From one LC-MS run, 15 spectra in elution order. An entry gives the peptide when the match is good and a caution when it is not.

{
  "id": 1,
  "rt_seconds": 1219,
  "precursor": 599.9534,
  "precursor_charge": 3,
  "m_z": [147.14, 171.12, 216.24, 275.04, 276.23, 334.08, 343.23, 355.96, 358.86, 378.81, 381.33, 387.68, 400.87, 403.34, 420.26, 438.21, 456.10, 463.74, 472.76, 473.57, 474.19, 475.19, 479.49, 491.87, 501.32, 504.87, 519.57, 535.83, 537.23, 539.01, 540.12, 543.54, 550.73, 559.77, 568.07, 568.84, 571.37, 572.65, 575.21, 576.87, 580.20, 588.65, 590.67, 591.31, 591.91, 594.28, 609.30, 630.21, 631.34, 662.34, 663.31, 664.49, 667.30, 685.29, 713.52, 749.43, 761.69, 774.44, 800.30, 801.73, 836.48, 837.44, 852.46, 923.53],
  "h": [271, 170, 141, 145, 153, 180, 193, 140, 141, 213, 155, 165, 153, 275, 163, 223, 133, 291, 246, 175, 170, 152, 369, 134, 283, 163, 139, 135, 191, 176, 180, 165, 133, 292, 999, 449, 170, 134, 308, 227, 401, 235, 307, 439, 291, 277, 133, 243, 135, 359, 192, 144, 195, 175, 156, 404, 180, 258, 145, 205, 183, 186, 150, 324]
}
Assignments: 147.14 y1 +K, 403.34 y5, 474.19 y6 +A, 575.21 y7 +T, 662.34 y8 +S, 749.43 y9 +S, 836.48 y10 +S, 923.53 y11 +S, 171.12 b1 +[+42.0106]-K, 774.44 b8, 387.68 b8(2+), 438.21 b9(2+) +T, 594.28 precursor-H2O(3+), 663.31 y8 iso1
Suggested sequence: [+42.0106]-KEGTGSTATSSSSTAGAAGK (0.85)
Formula: C70H120N22O33
Cleavages seen: 10 of 19
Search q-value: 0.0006
Protein's organism: Homo sapiens
Residues the ladder does not order: E2-A8, G16-G19

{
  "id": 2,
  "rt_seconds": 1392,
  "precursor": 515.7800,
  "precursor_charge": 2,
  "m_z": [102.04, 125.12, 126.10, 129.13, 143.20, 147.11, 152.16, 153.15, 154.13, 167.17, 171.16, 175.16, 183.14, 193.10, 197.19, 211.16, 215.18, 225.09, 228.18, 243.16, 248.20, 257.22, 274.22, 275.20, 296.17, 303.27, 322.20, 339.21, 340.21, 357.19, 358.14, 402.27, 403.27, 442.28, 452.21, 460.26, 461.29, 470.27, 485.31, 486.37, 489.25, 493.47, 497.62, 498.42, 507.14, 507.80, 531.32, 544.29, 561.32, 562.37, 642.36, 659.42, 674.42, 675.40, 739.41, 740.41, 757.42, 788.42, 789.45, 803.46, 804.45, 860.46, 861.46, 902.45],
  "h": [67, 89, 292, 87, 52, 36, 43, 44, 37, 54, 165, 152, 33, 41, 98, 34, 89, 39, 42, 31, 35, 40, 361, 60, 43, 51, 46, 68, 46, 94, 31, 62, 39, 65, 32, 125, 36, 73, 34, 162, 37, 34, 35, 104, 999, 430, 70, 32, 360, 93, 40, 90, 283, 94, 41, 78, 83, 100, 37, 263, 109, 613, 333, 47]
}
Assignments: 175.16 y1 +R, 274.22 y2 +V, 403.27 y3 +E, 460.26 y4 +G, 561.32 y5 +T, 674.42 y6 +I, 803.46 y7 +E, 402.27 y7(2+), 860.46 y8 +G, 171.16 b1 +[+42.0106]-K, 228.18 b2 +G, 357.19 b3 +E, 470.27 b4 +I, 757.42 b7 +TGE, 257.22 y2-NH3, 544.29 y5-NH3, 211.16 b2-NH3, 339.21 b3-H2O, 452.21 b4-H2O, 739.41 b7-H2O, 740.41 b7-NH3, 143.20 a1, 507.14 precursor-H2O(2+), 358.14 b3 iso1, 461.29 y4 iso1, 562.37 y5 iso1, 675.40 y6 iso1, 804.45 y7 iso1, 861.46 y8 iso1
Suggested sequence: [+42.0106]-KGEITGEVR (0.60) or [+42.0106]-KGELTGEVR (0.25)
These differ only by I and L, which have the same mass.

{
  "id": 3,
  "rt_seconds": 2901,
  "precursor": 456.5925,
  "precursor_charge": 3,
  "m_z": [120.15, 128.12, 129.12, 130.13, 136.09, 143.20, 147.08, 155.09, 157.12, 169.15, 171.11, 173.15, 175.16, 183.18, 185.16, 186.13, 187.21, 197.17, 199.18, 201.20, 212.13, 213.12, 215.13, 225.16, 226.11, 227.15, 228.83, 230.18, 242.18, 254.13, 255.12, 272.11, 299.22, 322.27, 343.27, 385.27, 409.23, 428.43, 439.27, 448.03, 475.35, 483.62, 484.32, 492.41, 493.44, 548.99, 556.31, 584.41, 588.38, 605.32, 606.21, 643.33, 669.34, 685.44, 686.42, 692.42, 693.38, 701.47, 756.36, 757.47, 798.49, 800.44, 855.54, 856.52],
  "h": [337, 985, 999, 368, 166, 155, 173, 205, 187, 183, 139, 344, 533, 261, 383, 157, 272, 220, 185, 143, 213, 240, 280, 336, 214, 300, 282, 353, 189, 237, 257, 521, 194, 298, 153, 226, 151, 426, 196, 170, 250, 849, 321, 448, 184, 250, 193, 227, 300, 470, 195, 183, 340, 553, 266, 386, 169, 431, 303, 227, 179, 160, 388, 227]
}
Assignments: 175.16 y1 +R, 272.11 y2 +P, 385.27 y3 +L, 643.33 y5 +EE, 322.27 y5(2+), 756.36 y6 +L, 492.41 b9(2+), 548.99 b10(2+) +L, 157.12 y1-H2O, 254.13 y2-H2O, 255.12 y2-NH3, 169.15 b2-NH3
Suggested sequence: NAKNAILEELPR (0.85)
Formula: C59H102N18O19
Cleavages seen: 5 of 11
Residues the ladder does not order: N1-I6

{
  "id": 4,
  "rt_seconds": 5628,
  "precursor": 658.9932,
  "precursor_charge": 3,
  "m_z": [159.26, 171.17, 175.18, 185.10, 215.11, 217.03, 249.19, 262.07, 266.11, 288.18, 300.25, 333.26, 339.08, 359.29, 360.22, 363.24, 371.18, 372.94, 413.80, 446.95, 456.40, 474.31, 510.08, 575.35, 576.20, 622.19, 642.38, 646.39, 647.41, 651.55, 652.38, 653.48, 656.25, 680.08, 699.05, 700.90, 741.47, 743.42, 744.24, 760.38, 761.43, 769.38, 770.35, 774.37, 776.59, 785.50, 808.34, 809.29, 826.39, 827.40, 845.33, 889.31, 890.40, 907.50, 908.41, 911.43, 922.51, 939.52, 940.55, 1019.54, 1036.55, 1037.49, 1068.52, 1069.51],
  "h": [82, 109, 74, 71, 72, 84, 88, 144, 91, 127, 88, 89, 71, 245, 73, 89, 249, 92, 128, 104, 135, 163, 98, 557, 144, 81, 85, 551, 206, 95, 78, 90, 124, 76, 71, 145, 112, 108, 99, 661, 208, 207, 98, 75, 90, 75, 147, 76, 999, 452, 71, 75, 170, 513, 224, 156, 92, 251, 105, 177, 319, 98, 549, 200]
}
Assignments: none made
Suggested sequence: unassigned

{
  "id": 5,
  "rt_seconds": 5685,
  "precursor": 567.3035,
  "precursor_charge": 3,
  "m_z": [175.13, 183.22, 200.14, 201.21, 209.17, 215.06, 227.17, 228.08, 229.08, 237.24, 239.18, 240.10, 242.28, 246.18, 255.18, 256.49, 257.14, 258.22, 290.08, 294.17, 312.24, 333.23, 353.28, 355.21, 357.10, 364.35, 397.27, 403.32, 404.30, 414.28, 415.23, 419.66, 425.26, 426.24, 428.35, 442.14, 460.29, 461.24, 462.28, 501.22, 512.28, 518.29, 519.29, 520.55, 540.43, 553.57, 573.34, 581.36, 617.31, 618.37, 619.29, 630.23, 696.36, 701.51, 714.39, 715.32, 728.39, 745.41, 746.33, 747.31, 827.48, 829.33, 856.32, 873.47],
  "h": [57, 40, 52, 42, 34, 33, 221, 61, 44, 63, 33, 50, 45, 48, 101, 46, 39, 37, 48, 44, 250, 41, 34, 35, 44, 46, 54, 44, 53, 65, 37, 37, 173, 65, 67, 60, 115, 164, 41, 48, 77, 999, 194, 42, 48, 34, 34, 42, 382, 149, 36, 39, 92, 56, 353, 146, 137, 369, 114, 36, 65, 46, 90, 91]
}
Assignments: 175.13 y1 +R, 246.18 y2 +A, 333.23 y3 +S, 404.30 y4 +A, 461.24 y5 +G, 518.29 y6 +G, 617.31 y7 +V, 745.41 y8 +Q, 873.47 y9 +Q, 255.18 b2 +[+42.0106]-VI, 312.24 b3 +G, 425.26 b4 +L, 512.28 b5 +S, 714.39 b7 +SD, 827.48 b8 +L, 414.28 b8(2+), 501.22 y6-NH3, 294.17 b3-H2O, 581.36 b6-H2O, 696.36 b7-H2O, 227.17 a2, 426.24 b4 iso1, 462.28 y5 iso1, 519.29 y6 iso1, 618.37 y7 iso1, 715.32 b7 iso1, 746.33 y8 iso1
Suggested sequence: [+42.0106]-VIGLSSDLQQVGGASAR (0.90)
Formula: C71H122N22O26
Cleavages seen: 14 of 16
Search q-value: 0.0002
Residues the ladder does not order: V1-I2, S6-D7

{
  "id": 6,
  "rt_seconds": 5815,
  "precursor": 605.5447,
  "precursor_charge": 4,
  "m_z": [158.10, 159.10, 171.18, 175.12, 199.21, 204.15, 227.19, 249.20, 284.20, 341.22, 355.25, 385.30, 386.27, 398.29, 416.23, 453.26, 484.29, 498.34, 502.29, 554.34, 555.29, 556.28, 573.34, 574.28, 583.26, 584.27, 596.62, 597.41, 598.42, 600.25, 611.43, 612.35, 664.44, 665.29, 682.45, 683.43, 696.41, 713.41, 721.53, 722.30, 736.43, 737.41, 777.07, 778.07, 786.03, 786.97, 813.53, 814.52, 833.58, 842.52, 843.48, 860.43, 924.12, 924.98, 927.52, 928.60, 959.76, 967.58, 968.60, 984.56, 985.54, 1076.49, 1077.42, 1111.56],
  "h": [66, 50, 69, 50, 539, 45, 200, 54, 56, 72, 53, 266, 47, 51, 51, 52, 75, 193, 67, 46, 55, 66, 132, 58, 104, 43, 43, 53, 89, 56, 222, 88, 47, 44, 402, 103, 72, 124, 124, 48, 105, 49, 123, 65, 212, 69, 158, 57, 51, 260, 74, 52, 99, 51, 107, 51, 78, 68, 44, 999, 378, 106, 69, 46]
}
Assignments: 204.15 y2 +GK, 341.22 y3 +H, 713.41 y6 +DEQ, 860.43 y7 +F, 1076.49 y9 +SE, 721.53 y12(2+) +DLH, 786.03 y13(2+) +E, 842.52 y14(2+) +L, 924.12 y15(2+) +Y, 171.18 b1 +[+42.0106]-K, 284.20 b2 +L, 355.25 b3 +A, 502.29 b4 +F, 573.34 b5 +A, 736.43 b6 +Y, 696.41 y6-NH3, 777.07 y13-H2O(2+), 484.29 b4-H2O, 598.42 y5 or y10-H2O(2+), 574.28 b5 iso1, 737.41 b6 iso1, 1077.42 y9 iso1
Suggested sequence: [+42.0106]-KLAFAYLEDLHSEFDEQHGK (0.85)
Formula: C110H159N27O35
Cleavages seen: 13 of 19
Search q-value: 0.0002
Residues the ladder does not order: D9-H11, S12-E13, D15-Q17, G19-K20

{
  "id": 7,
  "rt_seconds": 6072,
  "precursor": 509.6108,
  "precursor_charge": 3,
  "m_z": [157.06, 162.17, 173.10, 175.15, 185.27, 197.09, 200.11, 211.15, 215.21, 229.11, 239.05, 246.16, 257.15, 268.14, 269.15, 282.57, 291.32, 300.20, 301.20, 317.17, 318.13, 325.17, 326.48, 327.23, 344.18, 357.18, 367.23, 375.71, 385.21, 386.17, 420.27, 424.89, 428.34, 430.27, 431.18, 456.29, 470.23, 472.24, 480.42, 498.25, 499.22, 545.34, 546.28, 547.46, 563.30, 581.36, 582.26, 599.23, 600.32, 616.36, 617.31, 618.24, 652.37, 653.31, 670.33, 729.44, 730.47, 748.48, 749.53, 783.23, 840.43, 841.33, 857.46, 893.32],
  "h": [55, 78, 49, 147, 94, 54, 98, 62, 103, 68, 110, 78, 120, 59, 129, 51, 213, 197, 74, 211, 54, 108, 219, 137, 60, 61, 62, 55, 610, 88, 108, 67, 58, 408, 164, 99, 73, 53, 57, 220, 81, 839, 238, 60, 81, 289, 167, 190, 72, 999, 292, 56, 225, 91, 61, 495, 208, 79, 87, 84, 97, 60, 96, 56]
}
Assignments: 175.15 y1 +R, 246.16 y2 +A, 317.17 y3 +A, 430.27 y4 +L, 545.34 y5 +D, 616.36 y6 +A, 729.44 y7 +L, 857.46 y8 +Q, 257.15 b2 +[+42.0106]-VD, 385.21 b3 +Q, 498.25 b4 +L, 599.23 b5 +T, 670.33 b6 +A, 840.43 y8-NH3, 420.27 y8-H2O(2+), 239.05 b2-H2O, 367.23 b3-H2O, 581.36 b5-H2O, 652.37 b6-H2O, 357.18 a3, 470.23 a4, 300.20 y3-NH3 or b5(2+), 386.17 b3 iso1, 431.18 y4 iso1, 499.22 b4 iso1, 546.28 y5 iso1, 600.32 b5 iso1, 617.31 y6 iso1, 730.47 y7 iso1, 841.33 y8-NH3 iso1
Suggested sequence: [+42.0106]-VDQLTAQLADLAAR (0.85)
Formula: C65H111N19O23
Cleavages seen: 12 of 13
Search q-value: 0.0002
Residues the ladder does not order: V1-D2

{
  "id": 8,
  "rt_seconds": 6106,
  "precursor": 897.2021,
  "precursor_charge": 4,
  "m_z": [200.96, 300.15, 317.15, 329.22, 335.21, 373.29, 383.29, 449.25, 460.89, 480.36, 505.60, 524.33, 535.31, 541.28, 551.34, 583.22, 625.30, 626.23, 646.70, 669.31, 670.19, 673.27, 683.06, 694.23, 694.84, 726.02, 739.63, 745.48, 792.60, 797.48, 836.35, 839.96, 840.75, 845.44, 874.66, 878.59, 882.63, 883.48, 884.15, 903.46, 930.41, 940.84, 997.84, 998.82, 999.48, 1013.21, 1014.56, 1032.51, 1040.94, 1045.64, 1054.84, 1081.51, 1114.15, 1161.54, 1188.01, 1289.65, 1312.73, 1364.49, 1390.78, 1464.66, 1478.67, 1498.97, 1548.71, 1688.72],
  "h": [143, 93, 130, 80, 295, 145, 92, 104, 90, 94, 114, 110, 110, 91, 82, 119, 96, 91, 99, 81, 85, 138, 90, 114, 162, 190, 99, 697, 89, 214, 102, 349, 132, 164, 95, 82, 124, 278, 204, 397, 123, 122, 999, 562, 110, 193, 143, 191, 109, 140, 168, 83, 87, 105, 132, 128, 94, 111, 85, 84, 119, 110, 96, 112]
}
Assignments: 335.21 y3 +TSK, 535.31 y5 +SI, 745.48 y7 +PL, 903.46 y9 +GT, 1032.51 y10 +E, 1161.54 y11 +E, 1114.15 y30(3+), 373.29 b3 +SRE, 669.31 b6 +PQA, 797.48 b7 +K, 726.02 b13(2+), 839.96 b15(2+) +ID, 883.48 b16(2+) +S, 997.84 b18(2+) +LD, 317.15 y3-H2O, 1014.56 y10-H2O, 874.66 b16-H2O(2+)
Suggested sequence: SREPQAKPQLDLSIDSLDLSC[+125.0477]EEGTPLSITSK with an M+3 precursor (0.55) or SREPQAKPQ[+0.9840]LDLSIDSLDLSC[+125.0477]EEGTPLSITSK with an M+2 precursor (0.35) or SREPQ[+0.9840]AKPQLDLSIDSLDLSC[+125.0477]EEGTPLSITSK with an M+2 precursor (0.05)
A deamidated peptide is hard to tell from a heavier isotope of the unmodified one.
Protein's organism: Homo sapiens

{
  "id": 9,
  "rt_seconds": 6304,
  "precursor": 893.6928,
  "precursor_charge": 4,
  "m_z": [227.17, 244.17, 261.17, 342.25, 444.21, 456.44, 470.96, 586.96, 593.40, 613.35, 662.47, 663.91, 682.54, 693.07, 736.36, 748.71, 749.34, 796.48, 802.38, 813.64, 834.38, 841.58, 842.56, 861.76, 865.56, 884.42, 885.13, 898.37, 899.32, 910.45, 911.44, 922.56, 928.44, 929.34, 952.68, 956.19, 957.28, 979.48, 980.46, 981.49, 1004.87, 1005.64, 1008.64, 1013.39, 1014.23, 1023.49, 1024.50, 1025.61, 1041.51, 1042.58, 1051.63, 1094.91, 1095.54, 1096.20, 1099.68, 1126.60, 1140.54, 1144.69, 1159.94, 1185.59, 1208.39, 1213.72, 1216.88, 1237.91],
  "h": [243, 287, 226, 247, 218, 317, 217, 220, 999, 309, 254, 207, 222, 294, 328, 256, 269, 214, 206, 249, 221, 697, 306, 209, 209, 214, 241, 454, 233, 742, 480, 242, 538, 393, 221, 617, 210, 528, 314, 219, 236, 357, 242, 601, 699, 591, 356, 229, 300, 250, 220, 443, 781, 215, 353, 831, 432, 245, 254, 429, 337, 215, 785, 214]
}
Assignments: none made
Suggested sequence: unknown

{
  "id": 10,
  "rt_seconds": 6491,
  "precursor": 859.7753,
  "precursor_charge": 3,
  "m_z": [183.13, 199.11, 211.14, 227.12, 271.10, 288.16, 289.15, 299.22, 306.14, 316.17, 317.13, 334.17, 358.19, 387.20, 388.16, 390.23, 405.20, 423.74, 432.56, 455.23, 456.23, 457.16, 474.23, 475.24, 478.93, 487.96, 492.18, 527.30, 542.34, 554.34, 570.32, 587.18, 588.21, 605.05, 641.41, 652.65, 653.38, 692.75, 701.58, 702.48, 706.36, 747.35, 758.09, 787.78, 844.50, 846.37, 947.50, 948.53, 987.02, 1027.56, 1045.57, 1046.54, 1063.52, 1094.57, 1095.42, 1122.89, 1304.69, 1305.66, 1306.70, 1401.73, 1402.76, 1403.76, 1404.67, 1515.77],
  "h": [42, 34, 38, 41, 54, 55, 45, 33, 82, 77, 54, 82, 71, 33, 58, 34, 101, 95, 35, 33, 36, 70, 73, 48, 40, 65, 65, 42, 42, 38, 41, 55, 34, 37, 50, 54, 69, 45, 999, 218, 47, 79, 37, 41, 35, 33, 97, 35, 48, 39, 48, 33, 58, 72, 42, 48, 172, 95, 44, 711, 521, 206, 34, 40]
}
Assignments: 390.23 y3 +QSR, 527.30 y4 +H, 747.35 y6 +GY, 947.50 y8 +SL, 1304.69 y11 +PLF, 1401.73 y12 +P, 701.58 y12(2+), 758.09 y13(2+) +L, 987.02 y18(2+), 334.17 b2 +[+42.0106]-QY, 405.20 b3 +A, 492.18 b4 +S, 706.36 b6 +LT, 1063.52 b10, 316.17 b2-H2O, 387.20 b3-H2O, 388.16 b3-NH3, 846.37 b8-H2O, 423.74 b8-H2O(2+), 1045.57 b10-H2O, 306.14 a2, 948.53 y8 iso1, 1305.66 y11 iso1, 1402.76 y12 iso1
Suggested sequence: [+42.0106]-QYASLTGTQALPPLFSLGYHQSR (0.60)

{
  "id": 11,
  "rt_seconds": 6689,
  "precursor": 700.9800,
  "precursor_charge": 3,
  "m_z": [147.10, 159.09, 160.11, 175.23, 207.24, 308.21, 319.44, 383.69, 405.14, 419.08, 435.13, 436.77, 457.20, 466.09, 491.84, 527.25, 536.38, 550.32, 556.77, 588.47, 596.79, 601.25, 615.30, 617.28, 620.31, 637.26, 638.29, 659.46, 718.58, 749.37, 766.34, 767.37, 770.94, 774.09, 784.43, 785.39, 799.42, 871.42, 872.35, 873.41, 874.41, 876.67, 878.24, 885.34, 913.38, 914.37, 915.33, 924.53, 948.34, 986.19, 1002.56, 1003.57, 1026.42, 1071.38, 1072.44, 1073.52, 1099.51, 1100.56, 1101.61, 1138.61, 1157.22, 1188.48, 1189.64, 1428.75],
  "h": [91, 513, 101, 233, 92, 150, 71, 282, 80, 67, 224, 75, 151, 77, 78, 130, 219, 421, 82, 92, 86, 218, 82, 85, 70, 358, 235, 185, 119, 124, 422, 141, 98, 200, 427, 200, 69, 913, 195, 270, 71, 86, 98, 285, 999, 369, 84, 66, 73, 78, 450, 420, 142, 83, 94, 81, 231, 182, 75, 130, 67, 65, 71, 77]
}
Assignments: 175.23 y1 +R, 550.32 y4 +DFL, 784.43 y6 +FS, 871.42 y7 +S, 1002.56 y8 +M, 1188.48 y9 +W, 766.34 b6, 383.69 b6(2+), 913.38 b7 +F, 457.20 b7(2+), 1099.51 b8 +W, 749.37 b6-NH3, 308.21 a2, 637.26 b5 or y5, 659.46 b10(2+) or y10-H2O(2+), 159.09 immonium W, 785.39 y6 iso1, 872.35 y7 iso1, 914.37 b7 iso1, 1100.56 b8 iso1
Suggested sequence: [+42.0106]-RHEDGEFWMSFSDFLR (0.35)

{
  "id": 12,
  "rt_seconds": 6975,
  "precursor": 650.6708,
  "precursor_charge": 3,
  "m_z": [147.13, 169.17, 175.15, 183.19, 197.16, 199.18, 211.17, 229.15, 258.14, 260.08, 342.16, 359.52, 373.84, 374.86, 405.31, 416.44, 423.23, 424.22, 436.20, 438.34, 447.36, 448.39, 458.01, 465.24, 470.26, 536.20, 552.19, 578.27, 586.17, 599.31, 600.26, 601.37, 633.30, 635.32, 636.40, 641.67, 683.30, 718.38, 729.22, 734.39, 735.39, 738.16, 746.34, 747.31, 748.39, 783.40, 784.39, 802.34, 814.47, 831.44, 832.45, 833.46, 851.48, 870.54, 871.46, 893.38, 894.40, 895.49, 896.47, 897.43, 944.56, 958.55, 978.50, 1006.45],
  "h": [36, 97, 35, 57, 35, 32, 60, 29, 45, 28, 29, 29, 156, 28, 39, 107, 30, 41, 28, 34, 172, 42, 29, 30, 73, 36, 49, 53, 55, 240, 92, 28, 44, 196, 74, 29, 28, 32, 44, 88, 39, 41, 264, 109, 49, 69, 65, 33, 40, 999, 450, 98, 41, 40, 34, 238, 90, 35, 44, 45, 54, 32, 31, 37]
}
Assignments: 175.15 y1 +R, 436.20 y3 +NF, 578.27 y5 +AA, 635.32 y6 +G, 734.39 y7 +V, 831.44 y8 +P, 416.44 y8(2+), 944.56 y9 +L, 870.54 y15(2+), 211.17 b2 +[+26.0157]-LA, 342.16 b3 +M, 470.26 b4 +Q, 599.31 b5 +E, 746.34 b6 +F, 373.84 b6(2+), 893.38 b7 +M[+15.9949], 447.36 b7(2+), 1006.45 b8 +I, 183.19 a2, 600.26 b5 iso1, 636.40 y6 iso1, 735.39 y7 iso1, 747.31 b6 iso1, 832.45 y8 iso1, 894.40 b7 iso1
Suggested sequence: [+26.0157]-LAMQEFM[+15.9949]ILPVGAANFR (0.90)
Cleavages seen: 13 of 16
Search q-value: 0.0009
Protein's organism: Homo sapiens
Residues the ladder does not order: L1-A2, N15-F16

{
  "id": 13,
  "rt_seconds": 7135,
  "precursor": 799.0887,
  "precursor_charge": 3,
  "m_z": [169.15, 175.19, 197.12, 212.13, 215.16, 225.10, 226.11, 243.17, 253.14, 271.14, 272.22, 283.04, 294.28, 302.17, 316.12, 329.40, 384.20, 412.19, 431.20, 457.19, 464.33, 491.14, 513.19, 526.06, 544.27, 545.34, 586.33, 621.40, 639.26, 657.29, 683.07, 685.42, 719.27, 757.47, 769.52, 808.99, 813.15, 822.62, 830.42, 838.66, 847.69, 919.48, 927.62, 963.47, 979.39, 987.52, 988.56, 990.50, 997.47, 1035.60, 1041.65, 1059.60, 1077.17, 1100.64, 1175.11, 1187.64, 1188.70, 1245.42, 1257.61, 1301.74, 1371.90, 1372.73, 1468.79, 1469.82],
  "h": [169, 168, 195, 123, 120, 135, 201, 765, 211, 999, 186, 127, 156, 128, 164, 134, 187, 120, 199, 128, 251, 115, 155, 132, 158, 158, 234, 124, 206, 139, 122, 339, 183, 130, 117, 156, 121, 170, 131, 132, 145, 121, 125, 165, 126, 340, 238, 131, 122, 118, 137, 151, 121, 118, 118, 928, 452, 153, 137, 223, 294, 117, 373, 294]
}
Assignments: 294.28 y2 +FK, 431.20 y3 +H, 544.27 y4 +L, 757.47 y6 +NV, 987.52 y8 +TE, 1100.64 y9 +I, 1187.64 y10 +S, 1371.90 y12 +AI, 1468.79 y13 +P, 963.47 y17(2+), 271.14 b2 +[+42.0106]-VE, 384.20 b3 +L, 586.33 b5 +SD, 685.42 b6 +V, 253.14 b2-H2O, 243.17 a2, 988.56 y8 iso1, 1188.70 y10 iso1, 1372.73 y12 iso1, 1469.82 y13 iso1
Suggested sequence: [+42.0106]-VELSDVQNPAISITENVLHFK (0.85)
Formula: C107H171N27O35
Cleavages seen: 14 of 20
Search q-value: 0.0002
Protein's organism: Homo sapiens
Residues the ladder does not order: V1-E2, Q7-N8, A10-I11, T14-E15, N16-V17, F20-K21

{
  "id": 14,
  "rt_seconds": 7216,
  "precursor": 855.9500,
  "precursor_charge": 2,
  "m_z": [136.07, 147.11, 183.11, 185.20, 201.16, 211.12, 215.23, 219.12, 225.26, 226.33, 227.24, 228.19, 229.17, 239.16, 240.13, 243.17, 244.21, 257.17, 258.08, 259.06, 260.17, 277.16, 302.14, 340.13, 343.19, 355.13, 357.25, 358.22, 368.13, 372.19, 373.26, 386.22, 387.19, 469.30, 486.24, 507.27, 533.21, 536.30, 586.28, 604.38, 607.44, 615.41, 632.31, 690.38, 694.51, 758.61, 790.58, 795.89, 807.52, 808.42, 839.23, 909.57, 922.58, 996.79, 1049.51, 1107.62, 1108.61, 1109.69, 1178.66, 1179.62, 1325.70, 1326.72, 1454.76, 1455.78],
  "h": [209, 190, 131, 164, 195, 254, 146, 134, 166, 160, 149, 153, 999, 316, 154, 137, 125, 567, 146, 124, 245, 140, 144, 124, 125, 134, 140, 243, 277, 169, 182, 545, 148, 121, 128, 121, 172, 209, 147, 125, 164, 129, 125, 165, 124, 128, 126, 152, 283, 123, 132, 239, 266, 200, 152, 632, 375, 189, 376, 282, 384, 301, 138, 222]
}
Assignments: 147.11 y1 +K, 260.17 y2 +L, 373.26 y3 +L, 536.30 y4 +Y, 607.44 y5 +A, 694.51 y6 +S, 807.52 y7 +L, 922.58 y8 +D, 1107.62 y10 +GQ, 1178.66 y11 +A, 1325.70 y12 +F, 1454.76 y13 +E, 257.17 b2 +[+42.0106]-TL, 386.22 b3 +E, 533.21 b4 +F, 604.38 b5 +A, 243.17 y2-NH3, 239.16 b2-H2O, 368.13 b3-H2O, 586.28 b5-H2O, 229.17 a2, 358.22 a3, 136.07 immonium Y, 387.19 b3 iso1, 808.42 y7 iso1, 1108.61 y10 iso1, 1179.62 y11 iso1, 1326.72 y12 iso1
Suggested sequence: [+42.0106]-TLEFAGQDLSAYLLK (0.75)

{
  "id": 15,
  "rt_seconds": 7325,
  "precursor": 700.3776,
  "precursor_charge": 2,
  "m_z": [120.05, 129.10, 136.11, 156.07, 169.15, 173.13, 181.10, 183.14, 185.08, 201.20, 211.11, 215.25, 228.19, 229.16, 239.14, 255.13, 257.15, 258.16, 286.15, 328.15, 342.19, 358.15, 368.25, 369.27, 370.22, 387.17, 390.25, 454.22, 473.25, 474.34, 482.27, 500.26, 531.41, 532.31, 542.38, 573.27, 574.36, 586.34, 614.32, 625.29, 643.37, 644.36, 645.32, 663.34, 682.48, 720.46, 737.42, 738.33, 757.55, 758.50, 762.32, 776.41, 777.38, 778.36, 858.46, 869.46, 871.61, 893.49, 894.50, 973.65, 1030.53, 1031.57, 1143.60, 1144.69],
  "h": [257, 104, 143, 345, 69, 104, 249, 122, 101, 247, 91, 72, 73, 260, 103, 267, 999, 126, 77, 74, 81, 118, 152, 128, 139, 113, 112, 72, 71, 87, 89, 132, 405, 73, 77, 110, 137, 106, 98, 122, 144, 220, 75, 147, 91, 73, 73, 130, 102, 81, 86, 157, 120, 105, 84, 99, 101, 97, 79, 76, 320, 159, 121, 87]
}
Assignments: 156.07 y1 +H, 255.13 y2 +V, 368.25 y3 +L, 531.41 y4 +Y, 644.36 y5 +I, 757.55 y6 +I, 858.46 y7 +T, 973.65 y8 +D, 1030.53 y9 +G, 1143.60 y10 +I, 257.15 b2 +[+42.0106]-VD, 370.22 b3 +I, 542.38 b5 +GD, 643.37 b6 +T, 869.46 b8 +II, 239.14 b2-H2O, 625.29 b6-H2O, 738.33 b7-H2O, 229.16 a2, 342.19 a3, 136.11 immonium Y, 532.31 y4 iso1, 645.32 y5 iso1, 1031.57 y9 iso1, 1144.69 y10 iso1
Suggested sequence: [+42.0106]-VDIGDTIIYLVH (0.85)
Formula: C65H102N14O20
Cleavages seen: 10 of 11
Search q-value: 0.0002
Protein's organism: Homo sapiens
Residues the ladder does not order: V1-D2

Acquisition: The study's record names Homo sapiens and Mus musculus. The study asks whether disrupting selenocysteine metabolism upstream of GPX4 drives oxidative cell death, measuring protein S-cysteinylation. PSTK-knockout human HT-1080 cells and Txnrd1-knockout mouse Pfa1 cells were treated with or without buthionine sulfoximine to deplete glutathione, in the presence of liproxstatin-1, and cysteinylated, NEM-capped and unmodified cysteines were quantified in the same run. In situ TCA precipitation, lysis with NEM thiol blocking, acetone re-precipitation, in-gel trypsin digestion; C18 nanoLC 130-min gradient, Orbitrap Fusion Lumos with FAIMS (-40/-55/-70 V), DDA with HCD and ion-trap MS2. Sample conditions: extract: in-gel tryptic digest. Digestion enzyme: trypsin. Data were collected with HCD fragmentation on Orbitrap Fusion Lumos. Fragment masses are of low resolution, good to about 0.5 m/z.